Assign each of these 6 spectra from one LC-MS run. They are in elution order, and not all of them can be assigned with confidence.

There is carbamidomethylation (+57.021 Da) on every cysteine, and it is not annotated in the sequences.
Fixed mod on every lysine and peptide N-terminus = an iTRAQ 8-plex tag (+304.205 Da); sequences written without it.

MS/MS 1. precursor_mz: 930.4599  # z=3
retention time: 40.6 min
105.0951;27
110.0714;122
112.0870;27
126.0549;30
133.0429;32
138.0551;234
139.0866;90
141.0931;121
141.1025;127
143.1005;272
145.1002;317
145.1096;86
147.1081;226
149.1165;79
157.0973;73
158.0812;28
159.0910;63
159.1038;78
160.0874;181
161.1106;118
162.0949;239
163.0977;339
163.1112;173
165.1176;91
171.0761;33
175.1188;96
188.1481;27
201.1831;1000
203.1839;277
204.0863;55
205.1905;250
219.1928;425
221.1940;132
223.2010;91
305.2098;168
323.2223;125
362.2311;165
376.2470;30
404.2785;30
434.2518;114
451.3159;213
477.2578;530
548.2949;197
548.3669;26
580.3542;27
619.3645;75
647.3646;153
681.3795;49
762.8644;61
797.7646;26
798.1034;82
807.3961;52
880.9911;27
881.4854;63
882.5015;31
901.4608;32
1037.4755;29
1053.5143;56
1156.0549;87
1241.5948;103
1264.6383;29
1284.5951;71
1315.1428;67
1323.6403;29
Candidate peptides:
* GDAVCTESGWRPLPSCEEK isolated at M+3 | almost certain
Theoretical neutral mass: 2785.3625 Da
Cleavages seen: 9 of 18
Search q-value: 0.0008
Source protein: Complement factor H (CFH, P08603)
Protein positions: 247-265
Residues whose order the peaks leave open: T6-E7, S8-L13, P14-E17
Peak annotations:
- y1 +K, 451.32
- y2 +E, 580.35
- y6, 1053.51
- b1 +G, 362.23
- b2 +D, 477.26
- b3 +A, 548.29
- b4 +V, 647.36
- b5 +C, 807.40
- b7 +TE, 1037.48
- a4, 619.36
- imm R-NH3, 112.09
- imm C(cam), 133.04
- imm W, 159.09
- intact tag, 305.21

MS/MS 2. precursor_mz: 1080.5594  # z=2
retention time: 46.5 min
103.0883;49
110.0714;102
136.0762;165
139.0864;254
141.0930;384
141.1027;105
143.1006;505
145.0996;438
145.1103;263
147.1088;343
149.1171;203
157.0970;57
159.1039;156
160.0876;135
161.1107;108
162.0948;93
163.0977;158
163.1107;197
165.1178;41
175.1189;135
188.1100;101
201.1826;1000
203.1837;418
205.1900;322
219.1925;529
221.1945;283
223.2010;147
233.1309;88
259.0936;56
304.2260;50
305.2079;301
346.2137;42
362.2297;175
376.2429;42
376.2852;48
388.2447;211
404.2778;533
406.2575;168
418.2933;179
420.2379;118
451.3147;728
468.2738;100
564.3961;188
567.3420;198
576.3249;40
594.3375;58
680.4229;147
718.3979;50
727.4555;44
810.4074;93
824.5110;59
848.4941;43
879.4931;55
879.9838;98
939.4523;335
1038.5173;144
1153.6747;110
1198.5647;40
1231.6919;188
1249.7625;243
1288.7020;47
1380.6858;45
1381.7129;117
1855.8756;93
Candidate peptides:
* TSTSEEVCSFYLK isolated at M+1 | almost certain
Theoretical neutral mass: 2158.1077 Da
Cleavages seen: 9 of 12
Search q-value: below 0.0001
Source protein: Complement C5 (C5, P01031)
Protein positions: 1368-1380
Residues whose order the peaks leave open: S2-T3, S4-E5, S9-F10
Peak annotations:
- y1 +K, 451.31
- y2 +L, 564.40
- y3 +Y, 727.46
- b1 +T, 406.26
- b3 +ST, 594.34
- b5 +SE, 810.41
- b6 +E, 939.45
- b7 +V, 1038.52
- b8 +C, 1198.56
- b3-H2O, 576.32
- imm Y, 136.08
- intact tag, 305.21

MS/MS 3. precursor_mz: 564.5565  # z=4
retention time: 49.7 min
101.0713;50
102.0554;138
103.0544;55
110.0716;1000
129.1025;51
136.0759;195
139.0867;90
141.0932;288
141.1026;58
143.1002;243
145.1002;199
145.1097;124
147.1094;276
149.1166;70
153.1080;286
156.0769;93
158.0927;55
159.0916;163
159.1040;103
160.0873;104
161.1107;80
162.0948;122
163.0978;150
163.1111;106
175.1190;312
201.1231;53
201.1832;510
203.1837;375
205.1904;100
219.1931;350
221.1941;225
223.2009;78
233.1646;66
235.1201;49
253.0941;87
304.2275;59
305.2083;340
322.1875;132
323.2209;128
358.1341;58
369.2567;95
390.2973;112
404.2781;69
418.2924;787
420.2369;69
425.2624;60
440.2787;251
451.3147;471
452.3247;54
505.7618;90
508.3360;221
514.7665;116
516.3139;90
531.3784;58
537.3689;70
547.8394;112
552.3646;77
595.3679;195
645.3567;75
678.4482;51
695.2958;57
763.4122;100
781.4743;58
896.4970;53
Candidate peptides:
* IFINNEWHDSVSGK isolated at M+1 | highly likely
Theoretical neutral mass: 2253.2003 Da
Cleavages seen: 7 of 13
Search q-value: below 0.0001
Source protein: Aldehyde dehydrogenase 1A1 (ALDH1A1, P00352)
Protein positions: 23-36
Residues whose order the peaks leave open: F2-I3, N4-H8, S10-V11
Peak annotations:
- y1 +K, 451.31
- y2 +G, 508.34
- y3 +S, 595.37
- y5 +SV, 781.47
- y6 +D, 896.50
- b1 +I, 418.29
- b3 +FI, 678.45
- a1, 390.30
- a2, 537.37
- internal NNE, 358.13
- imm E, 102.06
- imm H, 110.07
- imm W, 159.09
- intact tag, 305.21

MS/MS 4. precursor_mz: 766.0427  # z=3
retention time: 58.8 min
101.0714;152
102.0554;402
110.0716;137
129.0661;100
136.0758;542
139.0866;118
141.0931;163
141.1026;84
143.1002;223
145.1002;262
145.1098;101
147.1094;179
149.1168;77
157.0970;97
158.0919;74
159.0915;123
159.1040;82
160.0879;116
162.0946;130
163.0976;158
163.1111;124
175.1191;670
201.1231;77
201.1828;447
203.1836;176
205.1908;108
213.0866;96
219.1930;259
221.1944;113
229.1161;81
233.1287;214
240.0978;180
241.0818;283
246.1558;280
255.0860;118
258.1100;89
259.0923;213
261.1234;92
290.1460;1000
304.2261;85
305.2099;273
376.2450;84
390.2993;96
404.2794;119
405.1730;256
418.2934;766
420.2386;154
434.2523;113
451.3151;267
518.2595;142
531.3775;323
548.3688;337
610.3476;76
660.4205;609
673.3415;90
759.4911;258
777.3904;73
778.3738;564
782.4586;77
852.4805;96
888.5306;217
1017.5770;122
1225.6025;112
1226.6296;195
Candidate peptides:
* IIEVEEEQEDPYLN(deam)DR | almost certain
Theoretical neutral mass: 2295.1061 Da
Cleavages seen: 11 of 15
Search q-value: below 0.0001
Source protein: Fibulin-1 (FBLN1, P23142)
Protein positions: 164-179
Residues whose order the peaks leave open: E7-D10, P11-Y12
Peak annotations:
- y1 +R, 175.12
- y2 +D, 290.15
- y3 +N(deam), 405.17
- y4 +L, 518.26
- y6 +PY, 778.37
- b1 +I, 418.29
- b2 +I, 531.38
- b3 +E, 660.42
- b4 +V, 759.49
- b5 +E, 888.53
- b6 +E, 1017.58
- y1-NH3, 158.09
- a1, 390.30
- internal EV-CO, 201.12
- internal DP, 213.09
- internal EV, 229.12
- internal PY-CO, 233.13
- internal EQ-H2O, 240.10
- internal EE-H2O, 241.08
- internal EQ, 258.11
- internal EE, 259.09
- internal PY, 261.12
- imm Q, 101.07
- imm E, 102.06
- imm Y, 136.08
- intact tag, 305.21

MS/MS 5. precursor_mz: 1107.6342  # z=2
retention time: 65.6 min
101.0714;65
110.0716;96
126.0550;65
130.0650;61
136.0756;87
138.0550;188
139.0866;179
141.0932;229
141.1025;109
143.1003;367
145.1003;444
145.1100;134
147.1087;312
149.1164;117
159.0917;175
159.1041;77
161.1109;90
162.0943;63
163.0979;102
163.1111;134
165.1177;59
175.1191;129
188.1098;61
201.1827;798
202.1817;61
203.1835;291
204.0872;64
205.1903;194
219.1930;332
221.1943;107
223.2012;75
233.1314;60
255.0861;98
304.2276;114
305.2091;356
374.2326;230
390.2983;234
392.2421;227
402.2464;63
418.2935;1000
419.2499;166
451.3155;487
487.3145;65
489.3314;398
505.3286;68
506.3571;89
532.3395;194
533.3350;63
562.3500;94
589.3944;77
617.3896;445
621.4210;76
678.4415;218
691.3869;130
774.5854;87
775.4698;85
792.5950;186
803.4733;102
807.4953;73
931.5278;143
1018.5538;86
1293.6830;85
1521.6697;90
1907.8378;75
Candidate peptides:
* IAQWQSFQLEGGLK isolated at M+1 | almost certain
Theoretical neutral mass: 2212.2466 Da
Cleavages seen: 10 of 13
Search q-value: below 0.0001
Source protein: Alpha-2-macroglobulin (A2M, P01023)
Protein positions: 175-188
Residues whose order the peaks leave open: F7-Q8, L9-E10, G12-L13
Peak annotations:
- y1 +K, 451.32
- y3 +GL, 621.42
- y4 +G, 678.44
- b1 +I, 418.29
- b2 +A, 489.33
- b3 +Q, 617.39
- b4 +W, 803.47
- b5 +Q, 931.53
- b6 +S, 1018.55
- b8 +FQ, 1293.68
- a1, 390.30
- a3, 589.39
- a4, 775.47
- imm Q, 101.07
- imm W, 159.09
- intact tag, 305.21

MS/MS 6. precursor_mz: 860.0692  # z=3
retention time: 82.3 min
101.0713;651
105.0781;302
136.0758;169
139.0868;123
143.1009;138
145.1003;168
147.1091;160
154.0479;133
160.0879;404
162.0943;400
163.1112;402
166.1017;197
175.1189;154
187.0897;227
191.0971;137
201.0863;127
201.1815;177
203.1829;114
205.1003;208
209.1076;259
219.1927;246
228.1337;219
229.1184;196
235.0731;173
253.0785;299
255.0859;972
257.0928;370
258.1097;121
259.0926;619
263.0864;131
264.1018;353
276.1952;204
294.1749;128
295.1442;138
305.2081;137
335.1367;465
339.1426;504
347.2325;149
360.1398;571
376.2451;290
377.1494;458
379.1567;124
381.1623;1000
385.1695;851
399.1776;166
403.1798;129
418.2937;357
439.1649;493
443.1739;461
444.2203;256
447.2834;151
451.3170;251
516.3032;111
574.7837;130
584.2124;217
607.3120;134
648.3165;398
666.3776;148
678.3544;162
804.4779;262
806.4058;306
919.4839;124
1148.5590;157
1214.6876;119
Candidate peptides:
* AACAQLNDFLQEYGTQGCQV isolated at M+1 | more likely than not
Peak annotations:
- b1 +A, 376.25
- b2 +A, 447.28
- b3 +C, 607.31
- b4 +A, 678.35
- b5 +Q, 806.41
- b6 +L, 919.48
- b8 +ND, 1148.56
- y2-H2O, 228.13
- y2-NH3, 229.12
- imm Q, 101.07
- imm Y, 136.08
- intact tag, 305.21

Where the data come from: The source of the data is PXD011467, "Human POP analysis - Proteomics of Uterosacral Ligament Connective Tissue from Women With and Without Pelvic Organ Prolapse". Taxonomy: Homo sapiens. The study looks for proteins that differ in uterosacral ligament connective tissue between women with pelvic organ prolapse and control women. Tissue from four prolapse patients and four controls was labelled with iTRAQ, and the labelled samples were pooled and analysed together; candidates were checked by western blot. Sample details: material: uterosacral ligament connective tissue. enzyme=trypsin. The peptides were measured on Q Exactive.